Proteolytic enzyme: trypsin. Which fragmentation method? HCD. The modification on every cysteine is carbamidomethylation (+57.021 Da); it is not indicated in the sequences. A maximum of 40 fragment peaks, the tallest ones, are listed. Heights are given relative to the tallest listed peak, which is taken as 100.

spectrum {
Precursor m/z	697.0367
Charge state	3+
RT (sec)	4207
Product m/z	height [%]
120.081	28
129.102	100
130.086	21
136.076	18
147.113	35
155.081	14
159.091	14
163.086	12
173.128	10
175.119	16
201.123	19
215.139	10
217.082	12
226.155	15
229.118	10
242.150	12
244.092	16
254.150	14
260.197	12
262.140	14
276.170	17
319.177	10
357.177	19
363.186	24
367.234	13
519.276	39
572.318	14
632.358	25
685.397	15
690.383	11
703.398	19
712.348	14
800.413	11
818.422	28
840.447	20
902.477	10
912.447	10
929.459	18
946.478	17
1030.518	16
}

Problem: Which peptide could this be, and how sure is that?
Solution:
- [+43.0058]-FKPGVISEELQDALGVTDK (highly likely)

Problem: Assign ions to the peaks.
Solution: immonium F 120.08; y1-H2O 129.10; y1-NH3 130.09; y1 147.11; internal PG 155.08; a1 163.09; internal IS-CO 173.13; internal IS 201.12; internal SE 217.08; internal KP 226.16; internal LQ 242.15; internal QD 244.09; internal PGV 254.15; y2 262.14; b2 319.18; internal LQD 357.18; y3 363.19; internal PGVI 367.23; y5 519.28; b5 572.32; y6 632.36; b6 685.40; y7 703.40; y8-H2O 800.41; y8 818.42; y9-NH3 929.46; y9 946.48; b9 1030.52

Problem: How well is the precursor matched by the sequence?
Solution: m/z calculated: 697.0319. Resulting error: +6.9 ppm.